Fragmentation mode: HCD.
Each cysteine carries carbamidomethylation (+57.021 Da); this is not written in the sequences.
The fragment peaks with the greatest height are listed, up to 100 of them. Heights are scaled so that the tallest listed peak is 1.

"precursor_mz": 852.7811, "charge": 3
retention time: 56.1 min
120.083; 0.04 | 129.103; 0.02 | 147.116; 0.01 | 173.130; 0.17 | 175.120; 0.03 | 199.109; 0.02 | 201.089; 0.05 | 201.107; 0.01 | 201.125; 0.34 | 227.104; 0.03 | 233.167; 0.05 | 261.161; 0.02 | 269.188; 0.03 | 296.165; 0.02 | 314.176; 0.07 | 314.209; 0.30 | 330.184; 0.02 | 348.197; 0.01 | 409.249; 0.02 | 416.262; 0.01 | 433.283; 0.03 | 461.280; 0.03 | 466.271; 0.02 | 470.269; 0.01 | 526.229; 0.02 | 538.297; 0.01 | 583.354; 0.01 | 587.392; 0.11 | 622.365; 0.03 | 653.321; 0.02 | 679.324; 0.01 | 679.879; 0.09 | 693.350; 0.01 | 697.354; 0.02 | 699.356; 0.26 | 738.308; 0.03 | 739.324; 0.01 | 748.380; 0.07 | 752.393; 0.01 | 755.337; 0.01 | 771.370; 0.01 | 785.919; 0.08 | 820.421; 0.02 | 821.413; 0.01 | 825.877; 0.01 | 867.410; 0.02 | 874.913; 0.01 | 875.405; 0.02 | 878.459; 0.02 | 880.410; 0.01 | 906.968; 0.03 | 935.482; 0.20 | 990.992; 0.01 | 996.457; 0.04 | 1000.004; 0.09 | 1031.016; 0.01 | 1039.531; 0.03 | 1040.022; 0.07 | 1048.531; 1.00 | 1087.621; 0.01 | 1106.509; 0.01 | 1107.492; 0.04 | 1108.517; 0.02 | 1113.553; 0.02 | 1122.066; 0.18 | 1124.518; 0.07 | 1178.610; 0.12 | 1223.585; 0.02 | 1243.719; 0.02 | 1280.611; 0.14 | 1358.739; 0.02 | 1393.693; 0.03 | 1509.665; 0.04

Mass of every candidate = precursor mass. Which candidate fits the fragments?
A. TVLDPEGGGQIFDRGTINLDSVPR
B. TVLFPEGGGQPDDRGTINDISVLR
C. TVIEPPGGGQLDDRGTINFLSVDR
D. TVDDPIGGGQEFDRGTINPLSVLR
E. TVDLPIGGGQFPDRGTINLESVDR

TVLFPEGGGQPDDRGTINDISVLR, labeled B.

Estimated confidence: 99%
Peak annotations:
- 120.083: immonium F
- 173.130: a2
- 175.120: y1
- 199.109: int PE-28
- 201.125: b2
- 227.104: int PE
- 233.167: int LF-28
- 261.161: int LF
- 314.209: b3
- 433.283: a4
- 461.280: b4
- 526.229: int PEGGGQ
- 587.392: y5
- 622.365: y11^2+
- 679.879: y12^2+
- 748.380: y21^3+
- 785.919: y14^2+
- 878.459: y16^2+
- 906.968: y17^2+
- 935.482: y18^2+
- 990.992: y19-18^2+
- 1000.004: y19^2+
- 1039.531: y20-18^2+
- 1040.022: y20-17^2+
- 1048.531: y20^2+
- 1087.621: y10
- 1113.553: y21-17^2+
- 1122.066: y21^2+
- 1178.610: y22^2+
- 1243.719: y11
- 1358.739: y12